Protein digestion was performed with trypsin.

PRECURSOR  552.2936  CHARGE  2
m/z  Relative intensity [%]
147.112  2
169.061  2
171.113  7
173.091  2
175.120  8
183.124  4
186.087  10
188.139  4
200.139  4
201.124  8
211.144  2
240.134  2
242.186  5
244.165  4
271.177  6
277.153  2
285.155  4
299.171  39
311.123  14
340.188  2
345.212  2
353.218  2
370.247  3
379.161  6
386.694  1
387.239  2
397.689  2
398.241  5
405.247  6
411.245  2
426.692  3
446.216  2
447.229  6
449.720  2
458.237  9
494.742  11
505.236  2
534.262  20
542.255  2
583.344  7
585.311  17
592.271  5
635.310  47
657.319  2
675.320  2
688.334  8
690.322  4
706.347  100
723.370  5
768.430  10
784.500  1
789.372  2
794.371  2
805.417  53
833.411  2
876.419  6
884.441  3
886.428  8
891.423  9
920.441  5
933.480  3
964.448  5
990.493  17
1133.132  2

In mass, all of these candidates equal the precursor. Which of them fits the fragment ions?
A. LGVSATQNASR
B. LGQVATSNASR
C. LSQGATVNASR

B fits best. In terms of matched b and y ions, the counts are 5 for A, 11 for B and 4 for C.

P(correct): 99%
Matched peaks: 706.347 -> y7, 805.417 -> y8, 635.310 -> y6, 299.171 -> b3, 534.262 -> y5, 990.493 -> y10, 186.087 -> internal GQ, 458.237 -> y9-18(2+), 688.334 -> y7-18, 175.120 -> y1, 171.113 -> b2, 447.229 -> y4, 271.177 -> a3, 398.241 -> b4, 285.155 -> internal GQV, 370.247 -> a4, 933.480 -> y9, 173.091 -> internal AT